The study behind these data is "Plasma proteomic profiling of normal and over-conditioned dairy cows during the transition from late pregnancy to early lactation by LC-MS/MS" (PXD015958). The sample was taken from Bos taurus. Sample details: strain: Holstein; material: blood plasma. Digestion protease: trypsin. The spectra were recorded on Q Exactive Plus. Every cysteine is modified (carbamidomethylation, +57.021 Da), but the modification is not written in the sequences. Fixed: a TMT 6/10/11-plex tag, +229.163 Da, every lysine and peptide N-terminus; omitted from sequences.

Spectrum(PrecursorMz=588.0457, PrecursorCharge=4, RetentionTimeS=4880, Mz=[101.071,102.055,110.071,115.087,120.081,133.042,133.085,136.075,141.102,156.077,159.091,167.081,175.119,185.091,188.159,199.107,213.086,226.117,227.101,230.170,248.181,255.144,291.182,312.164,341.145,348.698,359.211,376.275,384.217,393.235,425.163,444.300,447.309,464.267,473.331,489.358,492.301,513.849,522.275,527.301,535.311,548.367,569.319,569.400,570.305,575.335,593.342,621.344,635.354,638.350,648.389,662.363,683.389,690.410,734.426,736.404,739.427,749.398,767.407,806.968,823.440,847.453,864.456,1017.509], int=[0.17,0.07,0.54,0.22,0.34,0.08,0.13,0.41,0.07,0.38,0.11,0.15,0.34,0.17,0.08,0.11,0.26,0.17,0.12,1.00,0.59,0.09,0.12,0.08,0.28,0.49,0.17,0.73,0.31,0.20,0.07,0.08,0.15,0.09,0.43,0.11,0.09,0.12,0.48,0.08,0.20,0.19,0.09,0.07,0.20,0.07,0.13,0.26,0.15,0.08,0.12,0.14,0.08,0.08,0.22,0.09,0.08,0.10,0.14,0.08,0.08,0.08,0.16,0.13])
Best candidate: YVTSSPAPEPQDPSVYFVH
P(correct): 0.80
Close rivals: nothing close
Ion assignments: 101.071 (imm(Q)) | 102.055 (imm(E)) | 110.071 (imm(H)) | 120.081 (imm(F)) | 136.075 (imm(Y)) | 156.077 (y1) | 230.170 (intact tag) | 255.144 (y2) | 341.145 (internal-PQD) | 393.235 (b1) | 492.301 (b2) | 575.335 (b3-H2O) | 593.342 (b3) | 662.363 (b4-H2O) | 749.398 (b5-H2O) | 767.407 (b5) | 864.456 (b6)